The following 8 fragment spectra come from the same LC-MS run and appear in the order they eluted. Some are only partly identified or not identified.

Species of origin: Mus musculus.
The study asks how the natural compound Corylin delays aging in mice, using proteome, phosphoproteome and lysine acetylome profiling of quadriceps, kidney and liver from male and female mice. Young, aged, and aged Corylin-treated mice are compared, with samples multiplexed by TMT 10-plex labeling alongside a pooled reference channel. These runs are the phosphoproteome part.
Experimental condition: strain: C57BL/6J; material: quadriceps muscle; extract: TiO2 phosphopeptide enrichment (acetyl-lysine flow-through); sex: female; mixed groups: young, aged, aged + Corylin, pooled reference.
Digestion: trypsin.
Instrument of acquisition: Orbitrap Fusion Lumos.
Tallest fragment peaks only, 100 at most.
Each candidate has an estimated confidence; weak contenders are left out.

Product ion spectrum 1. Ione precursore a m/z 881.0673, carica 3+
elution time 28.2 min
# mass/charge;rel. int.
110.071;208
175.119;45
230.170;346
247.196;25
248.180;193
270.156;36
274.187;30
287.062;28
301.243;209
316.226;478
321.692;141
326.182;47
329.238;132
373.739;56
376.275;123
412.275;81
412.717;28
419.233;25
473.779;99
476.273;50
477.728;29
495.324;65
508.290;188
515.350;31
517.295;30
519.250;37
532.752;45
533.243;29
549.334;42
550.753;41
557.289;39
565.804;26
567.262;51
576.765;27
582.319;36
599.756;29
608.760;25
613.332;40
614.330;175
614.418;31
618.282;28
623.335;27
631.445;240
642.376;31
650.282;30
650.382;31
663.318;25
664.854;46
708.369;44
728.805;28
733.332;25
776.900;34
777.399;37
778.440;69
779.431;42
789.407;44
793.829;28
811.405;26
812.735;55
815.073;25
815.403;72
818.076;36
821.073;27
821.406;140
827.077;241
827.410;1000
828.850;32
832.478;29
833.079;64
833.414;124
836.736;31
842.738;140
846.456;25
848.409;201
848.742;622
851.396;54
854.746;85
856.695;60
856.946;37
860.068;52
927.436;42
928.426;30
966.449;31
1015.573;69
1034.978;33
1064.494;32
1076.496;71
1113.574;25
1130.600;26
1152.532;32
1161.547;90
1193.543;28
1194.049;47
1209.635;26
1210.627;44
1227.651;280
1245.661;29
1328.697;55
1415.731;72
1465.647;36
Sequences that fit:
1. [TMT6plex]-VM[Oxidation]HTQC[Methylthio]HSTPDS[Phospho]AEDVRK[TMT6plex] - secure, 99%
Calculated mass: 2640.1901 Da | Explained intensity: 44% | Species: Mus musculus | Residues the ladder does not order: T4-T9, P10-S12, A13-E14, V16-R17
Fragment ions: imm(H) = 110.071, whole tag = 230.170, a1 = 301.243, y3(2+) = 316.226, b1 = 329.238, y4(2+) = 373.739, y1 = 376.275, b2-CH4SO = 412.275, b5-H2O(2+) = 412.717, y6(2+) = 473.779, b2 = 476.273, y7-H3PO4(2+) = 508.290, y2-NH3 = 515.350, b3-CH4SO = 549.334, y8-H3PO4(2+) = 565.804, b8-NH3(2+) = 599.756, b3 = 613.332, y9-H3PO4(2+) = 614.330, y3-NH3 = 614.418, y3 = 631.445, b9-NH3(2+) = 650.282, b4-CH4SO = 650.382, y9(2+) = 663.318, y10-H3PO4(2+) = 664.854, y11-H3PO4(2+) = 708.369, y12-H3PO4(2+) = 776.900, y12-H3PO4(2+) isotope = 777.399, b5-CH4SO = 778.440, parent-H3PO4(3+) = 848.409, y13-H3PO4(2+) = 851.396, b6-CH4SO = 927.436, y7-H3PO4 = 1015.573, b7-CH4SO = 1064.494, y8-H3PO4 = 1130.600, y9-H3PO4 = 1227.651, y10-H3PO4 = 1328.697, y11-H3PO4 = 1415.731

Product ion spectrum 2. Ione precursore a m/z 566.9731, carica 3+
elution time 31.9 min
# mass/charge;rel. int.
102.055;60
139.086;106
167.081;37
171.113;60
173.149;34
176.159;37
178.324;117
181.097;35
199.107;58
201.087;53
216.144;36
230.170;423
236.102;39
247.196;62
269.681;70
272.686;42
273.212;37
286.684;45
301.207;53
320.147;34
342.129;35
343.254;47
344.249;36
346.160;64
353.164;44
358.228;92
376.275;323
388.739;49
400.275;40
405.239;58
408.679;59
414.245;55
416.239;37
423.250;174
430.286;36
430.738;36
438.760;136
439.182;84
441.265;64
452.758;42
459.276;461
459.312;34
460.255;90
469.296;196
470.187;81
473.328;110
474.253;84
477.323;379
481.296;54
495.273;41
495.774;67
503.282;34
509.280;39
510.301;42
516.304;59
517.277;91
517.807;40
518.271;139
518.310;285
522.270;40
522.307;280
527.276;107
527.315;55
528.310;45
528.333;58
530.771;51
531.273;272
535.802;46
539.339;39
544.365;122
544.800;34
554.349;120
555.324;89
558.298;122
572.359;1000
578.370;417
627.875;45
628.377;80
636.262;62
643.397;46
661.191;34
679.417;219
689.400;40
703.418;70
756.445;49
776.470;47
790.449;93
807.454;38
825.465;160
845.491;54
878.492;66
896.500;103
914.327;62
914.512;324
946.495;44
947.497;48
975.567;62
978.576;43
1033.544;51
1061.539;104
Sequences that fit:
1. [TMT6plex]-QTLPSS[Phospho]PTTTK[TMT6plex] - secure, 99%
Calculated mass: 1697.9007 Da | Explained intensity: 41% | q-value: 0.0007 | Species: Mus musculus | Residues the ladder does not order: P4-S5
Fragment ions: whole tag = 230.170, b1 = 358.228, y1 = 376.275, y5(2+) = 388.739, y6-H3PO4(2+) = 423.250, b2-H2O = 441.265, b2 = 459.276, y2-H2O = 459.312, y2 = 477.323, a3 = 544.365, b3-H2O = 554.349, b3 = 572.359, y3 = 578.370, y4 = 679.417, b5 = 756.445, y5 = 776.470, b6-H3PO4 = 825.465, y6-H3PO4 = 845.491

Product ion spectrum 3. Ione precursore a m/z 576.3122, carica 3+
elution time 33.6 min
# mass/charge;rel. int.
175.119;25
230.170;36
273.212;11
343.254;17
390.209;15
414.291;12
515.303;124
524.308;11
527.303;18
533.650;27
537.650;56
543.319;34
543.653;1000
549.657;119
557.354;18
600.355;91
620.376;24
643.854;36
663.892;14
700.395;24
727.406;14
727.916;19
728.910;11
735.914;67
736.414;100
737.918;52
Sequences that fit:
1. [TMT6plex]-LAADVGK[TMT6plex]GS[Phospho]SQR - secure, 98%
Calculated mass: 1725.9180 Da | Explained intensity: 72% | Species: Mus musculus | Residues the ladder does not order: A3-D4, V5-K7, G8-S9, S10-Q11
Fragment ions: y1 = 175.119, whole tag = 230.170, b1 = 343.254, y3 = 390.209, b2 = 414.291, y8-H3PO4(2+) = 515.303, parent-H3PO4(3+) = 543.653, b7(2+) = 557.354, b4 = 600.355, b9-H3PO4(2+) = 620.376, y11-H3PO4(2+) = 643.854, b10-H3PO4(2+) = 663.892, b11-H3PO4(2+) = 727.916

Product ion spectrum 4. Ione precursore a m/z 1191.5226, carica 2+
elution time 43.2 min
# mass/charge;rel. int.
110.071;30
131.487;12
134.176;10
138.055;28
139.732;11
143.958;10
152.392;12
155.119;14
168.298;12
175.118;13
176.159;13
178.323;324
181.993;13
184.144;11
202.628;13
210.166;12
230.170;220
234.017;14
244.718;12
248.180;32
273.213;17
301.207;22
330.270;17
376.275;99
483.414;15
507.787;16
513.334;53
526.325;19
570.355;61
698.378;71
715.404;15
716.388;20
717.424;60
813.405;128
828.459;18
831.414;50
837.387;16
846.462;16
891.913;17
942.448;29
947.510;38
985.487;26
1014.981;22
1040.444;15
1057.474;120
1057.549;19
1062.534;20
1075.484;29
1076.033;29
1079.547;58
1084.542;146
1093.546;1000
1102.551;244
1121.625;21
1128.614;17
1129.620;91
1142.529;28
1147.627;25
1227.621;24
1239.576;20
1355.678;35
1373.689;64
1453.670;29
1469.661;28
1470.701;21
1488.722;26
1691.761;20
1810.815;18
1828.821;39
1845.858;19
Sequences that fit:
1. [TMT6plex]-AS[Phospho]RGDDEDIS[Phospho]TEFGHK[TMT6plex] - probable, 95%
Calculated mass: 2381.0343 Da | Explained intensity: 31% | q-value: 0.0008 | Species: Mus musculus | Residues the ladder does not order: S2-S10
Fragment ions: imm(H) = 110.071, whole tag = 230.170, a1 = 273.213, b1 = 301.207, y1 = 376.275, y2 = 513.334, b3-H3PO4 = 526.325, y3 = 570.355, b5-H3PO4 = 698.378, y4 = 717.424, b6-H3PO4 = 813.405, y5-H2O = 828.459, y5 = 846.462, b7-H3PO4 = 942.448, y6 = 947.510, b8-H3PO4 = 1057.474, y8-H3PO4 = 1129.620, parent-H3PO4(2+) = 1142.529, y10-H3PO4 = 1373.689, y11-H3PO4 = 1488.722

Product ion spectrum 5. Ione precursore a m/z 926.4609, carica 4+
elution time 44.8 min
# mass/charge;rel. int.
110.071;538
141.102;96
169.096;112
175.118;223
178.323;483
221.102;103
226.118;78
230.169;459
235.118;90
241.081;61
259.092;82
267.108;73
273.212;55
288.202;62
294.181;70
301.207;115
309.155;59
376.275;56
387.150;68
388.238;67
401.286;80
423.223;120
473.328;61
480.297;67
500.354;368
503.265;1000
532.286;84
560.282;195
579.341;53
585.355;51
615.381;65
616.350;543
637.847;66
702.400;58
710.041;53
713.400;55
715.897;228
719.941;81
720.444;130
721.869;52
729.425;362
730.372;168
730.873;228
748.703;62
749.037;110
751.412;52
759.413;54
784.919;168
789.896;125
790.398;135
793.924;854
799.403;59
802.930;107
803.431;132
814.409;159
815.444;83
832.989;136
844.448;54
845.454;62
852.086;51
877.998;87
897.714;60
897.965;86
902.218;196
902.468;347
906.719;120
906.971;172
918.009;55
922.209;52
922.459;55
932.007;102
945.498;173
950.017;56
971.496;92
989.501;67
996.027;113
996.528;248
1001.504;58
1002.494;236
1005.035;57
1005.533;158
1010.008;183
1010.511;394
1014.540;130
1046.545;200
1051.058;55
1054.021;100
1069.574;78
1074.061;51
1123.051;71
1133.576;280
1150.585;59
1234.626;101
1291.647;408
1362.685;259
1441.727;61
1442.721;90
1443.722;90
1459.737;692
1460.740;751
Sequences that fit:
1. [TMT6plex]-ASDIPSSDAK[TMT6plex]SS[Phospho]PPVEHPAGTSTTDNDVIIR - probable, 90%
2. [TMT6plex]-ASDIPSSDAK[TMT6plex]S[Phospho]SPPVEHPAGTSTTDNDVIIR - outside chance, 5%
These differ only in where the modification sits.
Calculated mass: 3701.8191 Da | Explained intensity: 70% | Species: Mus musculus | Residues the ladder does not order: S6-D8, A9-K10, P13-V15
Fragment ions (top candidate): imm(H) = 110.071, internal PA-CO = 141.102, internal PA = 169.096, y1 = 175.118, internal PAG = 226.118, whole tag = 230.169, internal HP = 235.118, internal EH = 267.108, a1 = 273.212, y2 = 288.202, internal PPV = 294.181, b1 = 301.207, internal PSSD = 387.150, b2 = 388.238, y3 = 401.286, internal PPVE = 423.223, y4 = 500.354, b3 = 503.265, internal PPVEH = 560.282, y5 = 615.381, b4 = 616.350, b5 = 713.400, b10(2+) = 715.897, y6 = 729.425, y14(2+) = 730.372, y14(2+) isotope = 730.873, b17(3+) = 748.703, b17(3+) isotope = 749.037, b11(2+) = 759.413, y15-H2O(2+) = 789.896, y15-H2O(2+) isotope = 790.398, b12-H3PO4(2+) = 793.924, internal PSSDAK[TMT6plex] = 815.444, y7 = 844.448, parent-NH3(4+) = 922.209, parent-NH3(4+) isotope = 922.459, y8 = 945.498, b15(2+) = 989.501, y19-NH3(2+) = 1001.504, b8 = 1002.494, b16-H3PO4(2+) = 1005.035, y19(2+) = 1010.008, y19(2+) isotope = 1010.511, y9 = 1046.545, b16(2+) = 1054.021, y10 = 1133.576, y11 = 1234.626, y12 = 1291.647, y13 = 1362.685, y14-H2O = 1441.727, y14-NH3 = 1442.721, y14-NH3 isotope = 1443.722, y14 = 1459.737, y14 isotope = 1460.740

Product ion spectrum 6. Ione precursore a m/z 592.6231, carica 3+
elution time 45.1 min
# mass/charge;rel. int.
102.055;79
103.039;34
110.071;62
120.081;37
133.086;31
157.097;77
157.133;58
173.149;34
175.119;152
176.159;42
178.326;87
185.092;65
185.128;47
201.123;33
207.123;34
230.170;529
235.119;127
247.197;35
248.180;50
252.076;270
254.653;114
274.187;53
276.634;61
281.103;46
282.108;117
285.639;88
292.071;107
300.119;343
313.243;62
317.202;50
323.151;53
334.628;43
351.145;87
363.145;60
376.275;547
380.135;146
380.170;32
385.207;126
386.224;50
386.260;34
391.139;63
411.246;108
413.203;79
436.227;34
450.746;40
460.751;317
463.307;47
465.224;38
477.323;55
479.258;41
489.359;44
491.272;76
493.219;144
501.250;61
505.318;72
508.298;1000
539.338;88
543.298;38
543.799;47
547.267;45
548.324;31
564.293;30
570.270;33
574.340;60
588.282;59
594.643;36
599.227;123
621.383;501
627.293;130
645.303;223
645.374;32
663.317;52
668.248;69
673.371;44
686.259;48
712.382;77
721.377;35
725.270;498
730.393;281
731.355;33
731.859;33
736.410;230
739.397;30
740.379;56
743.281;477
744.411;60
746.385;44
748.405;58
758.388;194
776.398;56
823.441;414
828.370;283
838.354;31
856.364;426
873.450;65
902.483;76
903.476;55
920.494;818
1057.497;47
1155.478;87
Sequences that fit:
1. [TMT6plex]-SS[Phospho]DSGLPSDIPHVR - probable, 90%
2. [TMT6plex]-S[Phospho]SDSGLPSDIPHVR - outside chance, 10%
These differ only in where the modification sits.
Calculated mass: 1774.8454 Da | Explained intensity: 65% | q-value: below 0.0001 | Species: Mus musculus | Residues the ladder does not order: S2-D3
Fragment ions (top candidate): imm(H) = 110.071, internal PS-CO = 157.097, y1 = 175.119, internal PS = 185.092, internal PH-CO = 207.123, whole tag = 230.170, internal PH = 235.119, y4(2+) = 254.653, y2 = 274.187, internal PSD-H2O = 282.108, internal PSD = 300.119, b1 = 317.202, b2-H3PO4 = 386.224, y3 = 411.246, internal LPSD = 413.203, y8(2+) = 460.751, y4-NH3 = 491.272, b3-H3PO4 = 501.250, y4 = 508.298, b4-H3PO4 = 588.282, b3 = 599.227, y5 = 621.383, b5-H3PO4 = 645.303, b4-H2O = 668.248, b4 = 686.259, b5-H2O = 725.270, y6 = 736.410, b5 = 743.281, b6-H3PO4 = 758.388, y7 = 823.441, a6 = 828.370, b6-H2O = 838.354, b6 = 856.364, y8-H2O = 902.483, y8-NH3 = 903.476, y8 = 920.494, b9-H3PO4 = 1057.497, b9 = 1155.478

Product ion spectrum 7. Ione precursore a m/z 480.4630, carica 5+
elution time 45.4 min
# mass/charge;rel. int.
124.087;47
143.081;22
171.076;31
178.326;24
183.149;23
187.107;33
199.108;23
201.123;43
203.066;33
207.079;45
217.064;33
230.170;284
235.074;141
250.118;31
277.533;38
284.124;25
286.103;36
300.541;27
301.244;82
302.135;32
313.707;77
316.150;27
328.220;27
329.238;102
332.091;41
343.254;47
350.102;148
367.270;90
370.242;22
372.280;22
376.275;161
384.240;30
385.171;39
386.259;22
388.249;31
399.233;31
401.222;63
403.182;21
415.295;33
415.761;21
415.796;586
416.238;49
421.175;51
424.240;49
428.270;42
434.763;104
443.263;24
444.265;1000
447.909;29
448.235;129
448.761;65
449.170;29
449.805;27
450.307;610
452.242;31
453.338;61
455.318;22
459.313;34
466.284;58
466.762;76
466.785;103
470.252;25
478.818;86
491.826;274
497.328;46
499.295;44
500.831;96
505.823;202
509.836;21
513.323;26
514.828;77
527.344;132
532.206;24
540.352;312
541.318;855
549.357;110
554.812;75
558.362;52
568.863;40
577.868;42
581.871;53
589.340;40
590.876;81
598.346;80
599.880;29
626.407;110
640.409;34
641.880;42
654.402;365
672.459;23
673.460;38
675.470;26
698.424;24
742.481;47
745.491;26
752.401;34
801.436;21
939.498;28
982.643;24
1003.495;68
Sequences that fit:
1. [TMT6plex]-VDPIM[Oxidation]SDVTPTS[Phospho]PK[TMT6plex]K[TMT6plex] - secure, 98%
Calculated mass: 2397.2835 Da | Explained intensity: 61% | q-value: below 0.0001 | Species: Mus musculus | Residues the ladder does not order: S6-D7, V8-T9, P10-T11
Fragment ions: internal TP = 199.108, internal VT = 201.123, internal SD = 203.066, internal M[Oxidation]S-CO = 207.079, internal M[Oxidation]S-H2O = 217.064, whole tag = 230.170, internal M[Oxidation]S = 235.074, y3(3+) = 277.533, internal SDV-H2O = 284.124, a1 = 301.244, internal SDV = 302.135, internal DVT = 316.150, b1 = 329.238, internal M[Oxidation]SD-H2O = 332.091, internal M[Oxidation]SD = 350.102, y2(2+) = 367.270, y1 = 376.275, y6(3+) = 399.233, internal SDVT = 403.182, y3(2+) = 415.796, b2 = 444.265, internal M[Oxidation]SDV = 449.170, y4-H3PO4(2+) = 450.307, internal PK[TMT6plex] = 455.318, y4(2+) = 499.295, y5-H3PO4(2+) = 500.831, a3 = 513.323, b3 = 541.318, y6-H3PO4(2+) = 549.357, y6-H2O(2+) = 589.340, y6(2+) = 598.346, y7-H3PO4(2+) = 599.880, a4 = 626.407, b4 = 654.402, b5 = 801.436, b7-CH4SO = 939.498, b7 = 1003.495

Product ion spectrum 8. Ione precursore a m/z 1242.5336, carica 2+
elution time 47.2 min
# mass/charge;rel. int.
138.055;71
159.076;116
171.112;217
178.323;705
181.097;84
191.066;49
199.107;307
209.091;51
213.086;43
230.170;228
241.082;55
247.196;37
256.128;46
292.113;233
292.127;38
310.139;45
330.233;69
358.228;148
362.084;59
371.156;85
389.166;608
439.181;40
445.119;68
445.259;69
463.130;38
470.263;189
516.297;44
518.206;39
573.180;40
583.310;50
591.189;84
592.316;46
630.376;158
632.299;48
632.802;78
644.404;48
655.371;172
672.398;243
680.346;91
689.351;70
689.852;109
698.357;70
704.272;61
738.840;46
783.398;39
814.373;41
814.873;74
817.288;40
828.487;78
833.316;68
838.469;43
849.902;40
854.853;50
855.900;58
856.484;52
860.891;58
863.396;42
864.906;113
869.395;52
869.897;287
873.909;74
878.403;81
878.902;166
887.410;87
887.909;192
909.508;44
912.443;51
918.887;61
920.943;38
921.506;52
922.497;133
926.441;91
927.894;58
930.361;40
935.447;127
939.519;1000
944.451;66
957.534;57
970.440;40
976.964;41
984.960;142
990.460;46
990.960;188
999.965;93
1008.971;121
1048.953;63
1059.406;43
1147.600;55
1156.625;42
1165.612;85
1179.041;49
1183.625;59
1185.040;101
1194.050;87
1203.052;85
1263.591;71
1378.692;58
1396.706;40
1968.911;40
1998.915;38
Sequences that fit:
1. [TMT6plex]-QSARPST[Phospho]PEPDC[Methylthio]TQLEPTGD - favoured, 80%
2. [TMT6plex]-QSARPSTPEPDC[Methylthio]T[Phospho]QLEPTGD - outside chance, 15%
These differ only in where the modification sits.
Species: Mus musculus
Fragment ions (top candidate): y2 = 191.066, whole tag = 230.170, internal PTG = 256.128, y3 = 292.113, a1 = 330.233, b1 = 358.228, internal PDC[Methylthio] = 362.084, y4-H2O = 371.156, y4 = 389.166, internal PEPD = 439.181, b2 = 445.259, internal PDC[Methylthio]T = 463.130, b3 = 516.297, y5 = 518.206, internal PDC[Methylthio]TQ = 591.189, a4 = 644.404, b4-NH3 = 655.371, b4 = 672.398, b11-H3PO4(2+) = 689.351, b11-H3PO4(2+) isotope = 689.852, internal PDC[Methylthio]TQL = 704.272, b13-H3PO4(2+) = 814.373, b13-H3PO4(2+) isotope = 814.873, a6 = 828.487, b6-H2O = 838.469, b13-NH3(2+) = 854.853, b6 = 856.484, b14-H3PO4(2+) = 878.403, b14-H3PO4(2+) isotope = 878.902, b7-H3PO4 = 939.519, b9-H3PO4 = 1165.612, b9 = 1263.591